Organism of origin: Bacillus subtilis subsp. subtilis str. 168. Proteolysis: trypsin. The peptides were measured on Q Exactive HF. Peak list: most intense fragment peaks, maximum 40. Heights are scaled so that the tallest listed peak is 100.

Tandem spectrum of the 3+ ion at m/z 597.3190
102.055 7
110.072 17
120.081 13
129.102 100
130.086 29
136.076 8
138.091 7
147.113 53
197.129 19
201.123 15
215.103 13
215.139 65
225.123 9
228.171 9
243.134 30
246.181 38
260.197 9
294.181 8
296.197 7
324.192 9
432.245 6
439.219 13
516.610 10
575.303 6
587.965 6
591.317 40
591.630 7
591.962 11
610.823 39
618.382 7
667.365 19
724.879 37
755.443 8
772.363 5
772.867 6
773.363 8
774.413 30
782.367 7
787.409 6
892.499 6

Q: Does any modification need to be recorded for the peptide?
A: No, nothing to report.

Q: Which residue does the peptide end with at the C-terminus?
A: That is lysine (K).

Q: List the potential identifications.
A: ELVDIAEQHHGTSLLK (0.99)

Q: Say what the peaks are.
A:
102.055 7 a1
110.072 17 imm(H)
120.081 13 unassigned
129.102 100 y1-H2O
130.086 29 y1-NH3
136.076 8 unassigned
138.091 7 unassigned
147.113 53 y1
197.129 19 unassigned
201.123 15 internal SL
215.103 13 internal VD
215.139 65 a2
225.123 9 b2-H2O
228.171 9 unassigned
243.134 30 b2
246.181 38 unassigned
260.197 9 y2
294.181 8 unassigned
296.197 7 unassigned
324.192 9 b3-H2O
432.245 6 unassigned
439.219 13 b4-H2O
516.610 10 y14³⁺
575.303 6 y10²⁺
587.965 6 unassigned
591.317 40 p-H2O³⁺
591.630 7 unassigned
591.962 11 unassigned
610.823 39 y11²⁺
618.382 7 y6
667.365 19 y12²⁺
724.879 37 y13²⁺
755.443 8 y7
772.363 5 unassigned
772.867 6 unassigned
773.363 8 unassigned
774.413 30 y14²⁺
782.367 7 unassigned
787.409 6 unassigned
892.499 6 y8